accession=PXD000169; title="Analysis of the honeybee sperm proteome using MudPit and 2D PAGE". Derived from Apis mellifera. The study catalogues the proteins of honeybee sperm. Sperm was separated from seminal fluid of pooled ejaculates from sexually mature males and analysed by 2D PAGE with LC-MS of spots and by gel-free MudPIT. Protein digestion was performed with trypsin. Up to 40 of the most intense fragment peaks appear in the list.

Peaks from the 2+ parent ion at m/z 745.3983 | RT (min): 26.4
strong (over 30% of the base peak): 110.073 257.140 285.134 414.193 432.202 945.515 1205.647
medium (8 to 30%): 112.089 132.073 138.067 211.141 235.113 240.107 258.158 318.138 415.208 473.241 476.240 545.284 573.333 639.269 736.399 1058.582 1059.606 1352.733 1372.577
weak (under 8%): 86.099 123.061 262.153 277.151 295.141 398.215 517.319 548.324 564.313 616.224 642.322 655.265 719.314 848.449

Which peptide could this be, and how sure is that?
HFFIPGFAPLTSR (confidence 0.99)

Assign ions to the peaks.
y_9	945.515
b_2	285.134
a_2	257.140
b_3	432.202
b_3-18	414.193
immonium H	110.073
y_11	1205.647
y_5	573.333
b_4	545.284
p-18^2	736.399
y_12	1352.733
y_10	1058.582
int. IP	211.141
immonium R-17	112.089
y_8	848.449
immonium L/I	86.099
b_10^2	564.313
int. FF	295.141
b_5	642.322
y_2	262.153

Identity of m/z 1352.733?
The m/z 1352.733 peak is y_12, meaning the last 12 residues (FFIPGFAPLTSR), charge 1+.

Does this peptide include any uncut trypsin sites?
Missed cleavages: none.